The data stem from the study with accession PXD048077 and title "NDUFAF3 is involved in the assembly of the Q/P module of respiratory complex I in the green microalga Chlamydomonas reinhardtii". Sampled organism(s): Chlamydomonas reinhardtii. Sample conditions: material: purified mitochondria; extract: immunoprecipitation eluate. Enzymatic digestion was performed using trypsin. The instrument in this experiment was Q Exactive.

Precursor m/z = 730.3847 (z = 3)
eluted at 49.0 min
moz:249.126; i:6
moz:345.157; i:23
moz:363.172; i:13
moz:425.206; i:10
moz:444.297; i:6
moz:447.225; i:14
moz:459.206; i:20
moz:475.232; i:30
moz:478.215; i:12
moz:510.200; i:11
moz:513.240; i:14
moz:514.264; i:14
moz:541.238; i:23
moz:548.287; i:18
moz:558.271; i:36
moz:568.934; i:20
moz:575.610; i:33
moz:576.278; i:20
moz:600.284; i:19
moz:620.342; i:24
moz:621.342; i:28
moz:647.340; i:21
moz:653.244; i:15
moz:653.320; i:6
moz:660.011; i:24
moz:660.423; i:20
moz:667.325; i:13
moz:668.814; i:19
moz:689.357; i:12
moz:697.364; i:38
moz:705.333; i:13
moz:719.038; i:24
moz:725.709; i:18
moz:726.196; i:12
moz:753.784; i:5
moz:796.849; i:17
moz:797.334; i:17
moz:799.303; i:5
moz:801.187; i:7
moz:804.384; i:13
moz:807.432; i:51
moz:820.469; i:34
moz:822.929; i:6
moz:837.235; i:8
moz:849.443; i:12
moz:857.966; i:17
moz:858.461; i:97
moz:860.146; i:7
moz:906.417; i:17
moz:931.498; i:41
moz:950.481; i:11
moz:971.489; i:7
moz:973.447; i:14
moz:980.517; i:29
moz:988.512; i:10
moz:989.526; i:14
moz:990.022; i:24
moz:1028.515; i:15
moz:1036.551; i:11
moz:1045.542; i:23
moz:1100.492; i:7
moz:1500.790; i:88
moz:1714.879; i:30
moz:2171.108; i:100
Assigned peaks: y4 at 444.297; y8 at 820.469; y12++ at 620.342; y14 at 1500.790; y15++ at 807.432; y16++ at 857.966; y17++ at 931.498; y18++ at 988.512; y19++ at 1045.542; y19+++ at 697.364; b4 at 475.232; b5 at 576.278; b6 at 689.357; b8 at 950.481; y16-NH3++ at 849.443; y19-H2O++ at 1036.551; b5-H2O at 558.271; a5 at 548.287
Possible identities:
* VNNFTLNFGPQHPAAHGVLR [very likely]
Modified residues: none; Calculated mass: 2188.1290 Da; Mass error: +1.5 ppm; Cleavages seen: 9 of 19; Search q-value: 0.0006; Precursor neutral mass: 2188.132 Da